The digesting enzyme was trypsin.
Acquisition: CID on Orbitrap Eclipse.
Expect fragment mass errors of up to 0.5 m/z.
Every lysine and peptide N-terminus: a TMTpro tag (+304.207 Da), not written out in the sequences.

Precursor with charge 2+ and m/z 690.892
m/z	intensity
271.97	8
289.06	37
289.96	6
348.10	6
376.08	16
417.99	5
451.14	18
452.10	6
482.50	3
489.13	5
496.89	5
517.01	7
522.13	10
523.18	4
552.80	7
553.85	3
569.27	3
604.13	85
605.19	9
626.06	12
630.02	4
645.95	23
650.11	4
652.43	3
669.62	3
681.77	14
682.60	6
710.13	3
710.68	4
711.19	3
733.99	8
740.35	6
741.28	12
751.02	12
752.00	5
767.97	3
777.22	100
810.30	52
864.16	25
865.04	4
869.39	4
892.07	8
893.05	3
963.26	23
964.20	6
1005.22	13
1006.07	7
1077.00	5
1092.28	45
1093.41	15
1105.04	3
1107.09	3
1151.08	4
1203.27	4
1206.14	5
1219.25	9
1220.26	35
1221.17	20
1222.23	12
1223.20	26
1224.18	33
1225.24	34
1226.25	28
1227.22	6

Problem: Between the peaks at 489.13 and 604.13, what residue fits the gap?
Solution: For a gap of 115.00, the match is aspartate (D), with residue mass 115.03.

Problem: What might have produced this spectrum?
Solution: AIDFLVENR
Confidence: almost certain

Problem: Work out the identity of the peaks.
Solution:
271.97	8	y2-NH3
289.06	37	y2
289.96	6	?
348.10	6	a1
376.08	16	b1
417.99	5	y3
451.14	18	?
452.10	6	?
482.50	3	?
489.13	5	b2
496.89	5	?
517.01	7	y4
522.13	10	?
523.18	4	?
552.80	7	?
553.85	3	?
569.27	3	?
604.13	85	b3
605.19	9	b3 iso1
626.06	12	?
630.02	4	y5
645.95	23	?
650.11	4	?
652.43	3	?
669.62	3	?
681.77	14	p-H2O^2+
682.60	6	?
710.13	3	?
710.68	4	?
711.19	3	?
733.99	8	?
740.35	6	?
741.28	12	?
751.02	12	b4
752.00	5	b4 iso1
767.97	3	?
777.22	100	y6
810.30	52	?
864.16	25	b5
865.04	4	b5 iso1
869.39	4	?
892.07	8	y7
893.05	3	y7 iso1
963.26	23	b6
964.20	6	b6 iso1
1005.22	13	y8
1006.07	7	y8 iso1
1077.00	5	?
1092.28	45	b7
1093.41	15	b7 iso1
1105.04	3	?
1107.09	3	?
1151.08	4	?
1203.27	4	?
1206.14	5	?
1219.25	9	?
1220.26	35	?
1221.17	20	?
1222.23	12	?
1223.20	26	?
1224.18	33	?
1225.24	34	?
1226.25	28	?
1227.22	6	?

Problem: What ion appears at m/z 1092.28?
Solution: You are looking at b7 at m/z 1092.28, which corresponds to the first 7 residues (AIDFLVE), charge 1+.

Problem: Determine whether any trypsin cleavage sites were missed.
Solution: None.

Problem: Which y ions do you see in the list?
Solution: y2, y3, y4, y5, y6, y7 and y8.

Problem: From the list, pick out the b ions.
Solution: b1, b2, b3, b4, b5, b6 and b7.